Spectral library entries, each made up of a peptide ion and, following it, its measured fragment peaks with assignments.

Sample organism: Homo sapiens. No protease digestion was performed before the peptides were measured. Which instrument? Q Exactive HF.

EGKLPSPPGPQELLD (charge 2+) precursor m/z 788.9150
129.102 -> 56
188.071 -> 24
201.139 -> 29
205.096 -> 15
217.096 -> 15
229.098 -> 16
244.133 -> 39
247.129 -> 34 y2
297.155 -> 17 b3-H2O
312.693 -> 15
315.167 -> 19 b3
317.147 -> 40
325.699 -> 22
368.225 -> 19
381.236 -> 29
393.237 -> 16
394.247 -> 30
410.240 -> 41 b4-H2O
428.250 -> 59 b4
436.765 -> 19
477.252 -> 17
483.287 -> 16
495.289 -> 16
495.803 -> 15
509.283 -> 18
525.301 -> 14 b5
534.820 -> 14
555.292 -> 28
556.295 -> 70
584.351 -> 23
585.365 -> 41
594.330 -> 54 b6-H2O
600.302 -> 17 b12-H2O(2+)
606.286 -> 29 int(PPGPQE)
609.311 -> 23 b12(2+)
612.347 -> 26 b6
613.360 -> 16
619.354 -> 17
621.876 -> 16
622.389 -> 21
622.887 -> 23
631.873 -> 22
651.856 -> 15
665.860 -> 19 b13(2+)
704.401 -> 14
708.419 -> 14
709.413 -> 16
719.367 -> 19
729.434 -> 19
736.449 -> 16
737.427 -> 17
750.461 -> 34
759.442 -> 20
771.441 -> 18
771.957 -> 15
780.001 -> 65
780.491 -> 58
780.971 -> 33
868.436 -> 18 y8
903.454 -> 16
931.574 -> 17
965.495 -> 100 y9
1217.590 -> 16
1330.699 -> 15 b13
Chance of being right: 99%